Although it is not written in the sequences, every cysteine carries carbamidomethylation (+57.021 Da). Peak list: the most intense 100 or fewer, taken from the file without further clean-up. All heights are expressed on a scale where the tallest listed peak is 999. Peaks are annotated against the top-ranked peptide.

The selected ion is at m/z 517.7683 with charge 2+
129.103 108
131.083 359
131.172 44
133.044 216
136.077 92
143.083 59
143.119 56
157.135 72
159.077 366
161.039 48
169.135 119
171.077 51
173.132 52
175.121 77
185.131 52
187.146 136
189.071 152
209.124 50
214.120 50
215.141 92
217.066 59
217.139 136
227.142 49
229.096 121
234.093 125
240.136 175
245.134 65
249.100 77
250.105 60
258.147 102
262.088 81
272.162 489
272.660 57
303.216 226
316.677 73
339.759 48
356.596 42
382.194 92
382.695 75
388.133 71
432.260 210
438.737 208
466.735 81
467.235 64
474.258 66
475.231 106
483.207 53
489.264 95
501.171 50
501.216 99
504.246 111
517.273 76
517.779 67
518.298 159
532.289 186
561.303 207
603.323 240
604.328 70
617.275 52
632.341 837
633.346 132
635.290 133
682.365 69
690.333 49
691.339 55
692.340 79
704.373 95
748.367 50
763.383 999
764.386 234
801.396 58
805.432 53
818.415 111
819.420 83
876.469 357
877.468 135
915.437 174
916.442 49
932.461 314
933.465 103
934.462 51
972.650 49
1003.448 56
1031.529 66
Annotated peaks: y1-H2O 129.103; a2 131.083; internal AL-CO 157.135; b2 159.077; internal AL 185.131; internal LM-CO 217.139; internal LM 245.134; b3 272.162; y2 303.216; y5(2+) 316.677; y6(2+) 382.194; y6(2+) M+1 382.695; y3 432.260; y7(2+) 438.737; y8(2+) 474.258; y4 561.303; y5 632.341; y5 M+1 633.346; y6 763.383; y6 M+1 764.386; y7 876.469; y7 M+1 877.468
Leading candidate: SALMAEERK (high, 99%)
Precursor error: -0.6 ppm | Bond coverage: 7 of 8 | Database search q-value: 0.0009 | Measured neutral mass: 1033.522 Da | Order taken from the database: R8-K9

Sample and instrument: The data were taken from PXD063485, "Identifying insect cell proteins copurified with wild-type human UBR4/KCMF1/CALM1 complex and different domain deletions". Species: Trichoplusia ni. Conditions of this sample: strain: High Five cells; material: purified recombinant human UBR4/KCMF1/CALM1 complex with copurified insect proteins; extract: HisTrap affinity and size-exclusion purification. Digestion: trypsin. Acquired on Orbitrap Exploris 480 with HCD.